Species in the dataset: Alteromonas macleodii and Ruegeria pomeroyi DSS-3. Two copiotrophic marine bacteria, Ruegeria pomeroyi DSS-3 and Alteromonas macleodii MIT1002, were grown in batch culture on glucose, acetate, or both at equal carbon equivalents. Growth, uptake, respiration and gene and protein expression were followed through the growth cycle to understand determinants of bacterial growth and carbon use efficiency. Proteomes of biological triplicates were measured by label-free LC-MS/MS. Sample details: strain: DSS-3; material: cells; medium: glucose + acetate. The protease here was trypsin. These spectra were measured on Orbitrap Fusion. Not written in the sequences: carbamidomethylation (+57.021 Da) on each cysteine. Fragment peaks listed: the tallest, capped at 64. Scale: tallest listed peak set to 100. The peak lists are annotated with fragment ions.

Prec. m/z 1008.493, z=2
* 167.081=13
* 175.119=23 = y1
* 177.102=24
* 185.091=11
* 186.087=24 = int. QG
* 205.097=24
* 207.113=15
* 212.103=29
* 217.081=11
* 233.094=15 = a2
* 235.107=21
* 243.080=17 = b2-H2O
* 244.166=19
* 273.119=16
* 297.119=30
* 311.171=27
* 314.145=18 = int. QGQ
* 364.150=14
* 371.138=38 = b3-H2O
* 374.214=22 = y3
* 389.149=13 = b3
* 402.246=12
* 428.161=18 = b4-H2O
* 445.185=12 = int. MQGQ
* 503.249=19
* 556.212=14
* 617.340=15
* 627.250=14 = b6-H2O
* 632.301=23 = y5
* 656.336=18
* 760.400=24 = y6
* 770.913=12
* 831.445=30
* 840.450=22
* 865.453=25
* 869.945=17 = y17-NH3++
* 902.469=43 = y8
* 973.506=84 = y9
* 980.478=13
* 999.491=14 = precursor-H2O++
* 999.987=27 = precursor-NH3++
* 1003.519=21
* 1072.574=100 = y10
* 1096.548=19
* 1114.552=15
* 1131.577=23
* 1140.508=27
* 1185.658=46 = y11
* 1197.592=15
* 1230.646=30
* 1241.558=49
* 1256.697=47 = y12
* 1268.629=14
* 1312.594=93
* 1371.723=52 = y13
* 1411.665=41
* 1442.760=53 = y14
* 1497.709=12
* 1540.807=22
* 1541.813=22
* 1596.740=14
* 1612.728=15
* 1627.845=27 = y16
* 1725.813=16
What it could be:
  EMQGQADAIVAAAKEEAQR	0.99
Modified residues: none
Chemical formula: C82H138N26O31S
Calculated monoisotopic mass: 2014.9742 Da
Intensity explained: 47%
Protein's organism: Ruegeria pomeroyi
Likely also present: YAEANPDEAAGIVLDNDATGAQTEAHQVR, charge 3, m/z 1009.47; its peaks: 235.11: b2 | 364.15: b3 | 402.25: y3 | 1096.55: y10 | 1197.59: y11 | 1268.63: y12 | 1497.71: y14 | 1612.73: y15 | 1725.81: y16